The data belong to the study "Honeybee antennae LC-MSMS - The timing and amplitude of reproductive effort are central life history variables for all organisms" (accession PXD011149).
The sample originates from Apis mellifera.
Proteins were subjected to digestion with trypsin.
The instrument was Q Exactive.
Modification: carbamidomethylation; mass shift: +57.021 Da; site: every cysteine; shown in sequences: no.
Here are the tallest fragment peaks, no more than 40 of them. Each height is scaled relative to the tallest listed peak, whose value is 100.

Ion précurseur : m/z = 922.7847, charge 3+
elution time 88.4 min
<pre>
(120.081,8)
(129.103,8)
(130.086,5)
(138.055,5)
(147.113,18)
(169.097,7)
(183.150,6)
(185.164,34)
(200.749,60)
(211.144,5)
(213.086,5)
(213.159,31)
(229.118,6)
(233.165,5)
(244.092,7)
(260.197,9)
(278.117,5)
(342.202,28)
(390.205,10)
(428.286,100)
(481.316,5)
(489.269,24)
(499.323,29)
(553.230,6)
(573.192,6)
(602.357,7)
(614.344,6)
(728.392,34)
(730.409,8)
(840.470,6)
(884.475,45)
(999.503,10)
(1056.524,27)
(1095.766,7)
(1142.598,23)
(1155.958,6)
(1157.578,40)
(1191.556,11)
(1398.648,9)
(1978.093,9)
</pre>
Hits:
1. IVEFLQSMNEISAM[Oxidation]TGDGVNDAPALK, 0.85
2. IVEFLQSM[Oxidation]NEISAMTGDGVNDAPALK, 0.15
Modified residues: oxidation on M14
Molecular formula: C118H192N30O42S2
Theoretical neutral mass: 2765.3252 Da
Precursor mass error: +2.6 ppm
Share of listed intensity explained: 74%
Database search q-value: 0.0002
Precursor neutral mass: 2765.332 Da
Order not shown by the fragments: I1-V2, S7-E10, I11-M14, G18-V19, P23-A24
Peak assignments, assuming the first:
- 120.08: immonium F
- 129.10: y1-H2O
- 130.09: y1-NH3
- 147.11: y1
- 169.10: internal AP
- 185.16: a2
- 213.16: b2
- 229.12: internal VE
- 244.09: internal NE
- 260.20: y2
- 342.20: b3
- 428.29: y4
- 489.27: b4
- 499.32: y5
- 602.36: b5
- 614.34: y6
- 728.39: y7
- 730.41: b6
- 884.48: y9
- 999.50: y10
- 1056.52: y11
- 1157.58: y12
- 1191.56: b10